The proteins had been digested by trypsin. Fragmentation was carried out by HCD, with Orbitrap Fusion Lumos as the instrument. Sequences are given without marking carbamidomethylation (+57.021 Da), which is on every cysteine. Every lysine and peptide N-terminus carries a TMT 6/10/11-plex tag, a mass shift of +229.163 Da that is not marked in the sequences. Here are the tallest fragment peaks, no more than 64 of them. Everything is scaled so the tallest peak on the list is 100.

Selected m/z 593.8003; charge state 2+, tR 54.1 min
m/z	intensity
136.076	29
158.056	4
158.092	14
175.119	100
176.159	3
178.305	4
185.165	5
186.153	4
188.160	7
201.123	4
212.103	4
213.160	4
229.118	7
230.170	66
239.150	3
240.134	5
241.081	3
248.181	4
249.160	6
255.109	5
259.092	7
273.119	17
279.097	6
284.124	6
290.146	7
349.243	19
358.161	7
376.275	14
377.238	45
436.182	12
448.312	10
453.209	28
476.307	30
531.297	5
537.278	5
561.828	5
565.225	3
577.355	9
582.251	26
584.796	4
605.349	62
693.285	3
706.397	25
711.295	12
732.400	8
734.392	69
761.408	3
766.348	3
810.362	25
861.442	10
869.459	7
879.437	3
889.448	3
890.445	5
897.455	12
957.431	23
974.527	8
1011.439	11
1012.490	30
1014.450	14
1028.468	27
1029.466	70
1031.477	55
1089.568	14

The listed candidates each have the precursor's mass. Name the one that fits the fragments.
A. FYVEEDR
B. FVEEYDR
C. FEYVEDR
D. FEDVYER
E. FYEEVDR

B, FVEEYDR. b and y ions that find a matching peak: 6 for A, 12 for B, 6 for C, 4 for D and 6 for E.

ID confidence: firm
Marked peaks:
* 136.076 = imm(Y)
* 158.092 = y1-NH3
* 175.119 = y1
* 201.123 = internal VE-CO
* 229.118 = internal VE
* 230.170 = cleaved tag
* 241.081 = internal EE-H2O
* 259.092 = internal EE
* 273.119 = y2-NH3
* 279.097 = internal YD
* 290.146 = y2
* 349.243 = a1
* 358.161 = internal VEE
* 377.238 = b1
* 436.182 = y3-NH3
* 448.312 = a2
* 453.209 = y3
* 476.307 = b2
* 565.225 = y4-NH3
* 577.355 = a3
* 582.251 = y4
* 584.796 = precursor-H2O(2+)
* 605.349 = b3
* 693.285 = y5-H2O
* 706.397 = a4
* 711.295 = y5
* 734.392 = b4
* 810.362 = y6
* 869.459 = a5
* 879.437 = b5-H2O
* 897.455 = b5
* 1012.490 = b6